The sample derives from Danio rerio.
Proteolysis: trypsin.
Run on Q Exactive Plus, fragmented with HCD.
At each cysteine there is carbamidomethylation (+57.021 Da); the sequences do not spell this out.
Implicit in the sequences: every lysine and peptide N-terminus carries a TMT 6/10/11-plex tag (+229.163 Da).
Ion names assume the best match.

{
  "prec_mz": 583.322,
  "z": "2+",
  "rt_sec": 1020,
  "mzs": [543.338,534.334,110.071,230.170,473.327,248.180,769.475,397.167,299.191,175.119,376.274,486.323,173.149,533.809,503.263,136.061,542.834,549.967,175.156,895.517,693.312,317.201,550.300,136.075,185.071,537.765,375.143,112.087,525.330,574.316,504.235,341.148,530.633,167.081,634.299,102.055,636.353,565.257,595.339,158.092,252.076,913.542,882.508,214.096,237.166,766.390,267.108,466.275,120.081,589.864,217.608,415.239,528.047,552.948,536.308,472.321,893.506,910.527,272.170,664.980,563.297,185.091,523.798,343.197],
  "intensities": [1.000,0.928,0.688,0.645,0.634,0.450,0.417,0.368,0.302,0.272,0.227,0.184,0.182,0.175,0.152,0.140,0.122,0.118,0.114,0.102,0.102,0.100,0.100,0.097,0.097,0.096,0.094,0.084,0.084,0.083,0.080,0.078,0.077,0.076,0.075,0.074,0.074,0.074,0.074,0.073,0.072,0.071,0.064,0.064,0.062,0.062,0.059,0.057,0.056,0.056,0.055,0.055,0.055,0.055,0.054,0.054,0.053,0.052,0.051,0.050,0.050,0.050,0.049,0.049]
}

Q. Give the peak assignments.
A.
230.170 intact tag
376.274 y(1)
397.167 b(1)
473.327 y(2)
534.334 precursor-H3PO4++
565.257 b(3)
574.316 precursor-H2O++
595.339 b(5)-H3PO4
693.312 b(5)
769.475 y(6)

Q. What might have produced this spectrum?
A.
1. S(ph)PAAGPK (confidence 0.95)

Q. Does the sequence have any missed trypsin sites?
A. It has none.

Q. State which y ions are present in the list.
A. y1, y2 and y6.

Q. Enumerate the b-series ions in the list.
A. b1, b3 and b5.

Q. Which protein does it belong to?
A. Caspase recruitment domain-containing protein 11 isoform X1 (card11, A0AC58J3G4), residues 490 to 496.